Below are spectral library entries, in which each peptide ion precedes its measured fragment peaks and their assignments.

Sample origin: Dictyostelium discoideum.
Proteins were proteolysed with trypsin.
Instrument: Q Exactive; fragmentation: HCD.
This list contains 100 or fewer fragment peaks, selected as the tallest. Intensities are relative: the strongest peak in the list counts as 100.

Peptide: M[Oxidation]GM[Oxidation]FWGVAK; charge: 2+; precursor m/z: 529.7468
74.061,49
84.045,12
84.082,56 (immonium K-NH3)
86.097,100
91.952,10
102.055,10
104.054,29 (immonium M)
120.066,16
120.081,15 (immonium F)
129.102,97 (y1-H2O)
130.086,40 (y1-NH3)
136.076,36
141.067,13 (b2-CH4SO)
147.113,46 (y1)
175.119,18
185.131,10
187.144,17
205.065,17 (b2)
218.150,74 (y2)
219.118,11
352.099,14 (b3)
374.242,50 (y4)
497.746,20 (precursor-CH4SO^2)
560.317,14 (y5)
707.387,36 (y6)
Chance of being right: 99%